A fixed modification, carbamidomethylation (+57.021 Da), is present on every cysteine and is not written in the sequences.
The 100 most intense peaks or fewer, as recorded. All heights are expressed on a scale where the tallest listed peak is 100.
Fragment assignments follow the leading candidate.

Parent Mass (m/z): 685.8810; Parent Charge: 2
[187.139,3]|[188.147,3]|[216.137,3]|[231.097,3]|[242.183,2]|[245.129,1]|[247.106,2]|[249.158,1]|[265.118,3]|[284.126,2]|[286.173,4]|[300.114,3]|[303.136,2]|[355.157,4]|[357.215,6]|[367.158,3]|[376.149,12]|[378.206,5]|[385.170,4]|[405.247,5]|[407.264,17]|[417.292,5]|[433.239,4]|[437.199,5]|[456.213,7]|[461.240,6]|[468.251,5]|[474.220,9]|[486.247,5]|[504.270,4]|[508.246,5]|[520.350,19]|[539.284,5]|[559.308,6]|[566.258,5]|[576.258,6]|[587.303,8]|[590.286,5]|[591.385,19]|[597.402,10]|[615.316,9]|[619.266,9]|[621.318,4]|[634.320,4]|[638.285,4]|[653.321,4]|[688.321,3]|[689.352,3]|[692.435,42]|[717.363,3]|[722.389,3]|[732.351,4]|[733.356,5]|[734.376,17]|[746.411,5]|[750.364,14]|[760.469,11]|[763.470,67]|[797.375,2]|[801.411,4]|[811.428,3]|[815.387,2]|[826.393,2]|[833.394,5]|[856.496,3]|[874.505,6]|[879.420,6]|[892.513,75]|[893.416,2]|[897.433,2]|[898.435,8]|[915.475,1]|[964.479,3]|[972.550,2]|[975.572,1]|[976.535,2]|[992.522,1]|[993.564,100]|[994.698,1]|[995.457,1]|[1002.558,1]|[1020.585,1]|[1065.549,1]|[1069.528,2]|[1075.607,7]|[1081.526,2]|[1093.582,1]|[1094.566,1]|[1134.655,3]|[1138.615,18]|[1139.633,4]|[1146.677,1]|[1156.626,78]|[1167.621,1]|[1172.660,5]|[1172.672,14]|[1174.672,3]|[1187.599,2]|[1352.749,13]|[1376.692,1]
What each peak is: int. TE = 231.10; int. YT-H2O = 247.11; int. YT = 265.12; int. ATAL = 357.22; b3 = 378.21; y3 = 407.26; b4-H2O = 461.24; y4 = 520.35; b5-H2O = 590.29; y5 = 591.39; y6 = 692.44; y7 = 763.47; b8-H2O = 833.39; y8-H2O = 874.51; y8 = 892.51; y9-NH3 = 976.54; y9 = 993.56; y10-H2O = 1138.62; y10 = 1156.63
Rank 1: TLYTEATALFIK 99%
PTMs: none | Molecular formula: C65H103N13O19 | Share of listed intensity explained: 58% | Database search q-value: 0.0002 | Taxon: Mus musculus | Order not fixed by the main ion series: T1-L2, F10-K12

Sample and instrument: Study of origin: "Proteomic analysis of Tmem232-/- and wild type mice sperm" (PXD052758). This sample is of Mus musculus origin. Sample conditions: material: sperm from caudal epididymis; time: 8 weeks old; multiplexed genotypes: Tmem232 knockout and wild type. The proteins had been digested by trypsin. Recorded on timsTOF Pro. These are deconvoluted peaks, so an ion of higher charge, the precursor included, can appear at its 1+ m/z.